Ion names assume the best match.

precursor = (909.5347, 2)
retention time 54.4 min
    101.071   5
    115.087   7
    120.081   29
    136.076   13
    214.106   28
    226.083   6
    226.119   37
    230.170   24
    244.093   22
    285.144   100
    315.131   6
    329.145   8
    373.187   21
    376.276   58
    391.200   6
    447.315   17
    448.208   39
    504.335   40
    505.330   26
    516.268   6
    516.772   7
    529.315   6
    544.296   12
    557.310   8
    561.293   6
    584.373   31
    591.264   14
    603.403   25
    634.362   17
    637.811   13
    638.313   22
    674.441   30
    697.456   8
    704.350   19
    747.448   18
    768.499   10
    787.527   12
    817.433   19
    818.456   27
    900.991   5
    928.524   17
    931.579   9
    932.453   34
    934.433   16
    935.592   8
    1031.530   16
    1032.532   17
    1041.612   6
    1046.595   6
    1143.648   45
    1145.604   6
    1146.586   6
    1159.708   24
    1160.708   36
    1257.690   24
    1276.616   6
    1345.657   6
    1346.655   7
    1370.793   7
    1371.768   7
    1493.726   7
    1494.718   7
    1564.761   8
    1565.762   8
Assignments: y(1) (376.276), whole tag (230.170), y(4) (747.448), b(3) (544.296), y(10)-H2O (1371.768), immonium Q (101.071)
Sequence: (tmt)-AQDLTSLLEELK(tmt), 0.55; alternatively (tmt)-WPATMAATRRAK(tmt), 0.10
The fragments do not clearly separate these candidates.
Measured neutral mass: 1817.055 Da
Likely interfering peptide: (tmt)-DMDLIDVNEAFAPQFLAVQK(tmt), charge 3, m/z 908.16; its peaks: y(2) (504.335), b(3) (591.264), y(3) (603.403), y(4) (674.441), b(4) (704.350), y(5) (787.527), b(5) (817.433), b(6) (932.453), b(7) (1031.530), y(8) (1159.708), b(10) (1345.657)

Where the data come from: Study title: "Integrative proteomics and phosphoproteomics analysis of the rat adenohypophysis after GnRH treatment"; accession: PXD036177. The biological material was derived from Rattus norvegicus. Recorded for this sample: material: adenohypophysis; multiplexed conditions: negative control and GnRH (gonadorelin) treated. Enzyme: trypsin. Acquisition: HCD on Q Exactive HF.